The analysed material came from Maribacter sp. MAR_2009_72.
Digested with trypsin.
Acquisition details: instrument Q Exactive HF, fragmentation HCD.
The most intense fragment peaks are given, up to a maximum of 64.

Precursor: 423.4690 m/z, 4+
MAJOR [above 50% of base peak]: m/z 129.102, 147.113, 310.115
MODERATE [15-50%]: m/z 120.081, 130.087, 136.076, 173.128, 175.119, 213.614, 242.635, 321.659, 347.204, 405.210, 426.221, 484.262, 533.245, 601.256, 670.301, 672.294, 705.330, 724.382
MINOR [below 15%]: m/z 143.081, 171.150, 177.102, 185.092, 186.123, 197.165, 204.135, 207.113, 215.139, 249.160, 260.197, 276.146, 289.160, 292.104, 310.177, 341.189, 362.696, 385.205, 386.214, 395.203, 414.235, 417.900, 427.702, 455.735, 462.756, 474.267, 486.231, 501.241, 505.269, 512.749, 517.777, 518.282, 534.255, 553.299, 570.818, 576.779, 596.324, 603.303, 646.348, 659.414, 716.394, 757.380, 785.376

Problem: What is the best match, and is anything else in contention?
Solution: FRNDHPSIGAGIHNR - firm, 99%

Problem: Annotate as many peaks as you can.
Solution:
  175.119 y1
  289.160 y2
  426.221 y3
  213.614 y3^2
  596.324 y5
  724.382 y7
  362.696 y7^2
  462.756 y9^2
  341.189 y10^3
  533.245 b4
  670.301 b5
  427.702 b7^2
  512.749 b9^2
  576.779 b11^2
  120.081 imm(F)
Another precursor seems to contribute: DRVDDALHATR (3+), giving y3 347.204, y4 484.262, b4 486.231, b5 601.256, b6 672.294, b7 785.376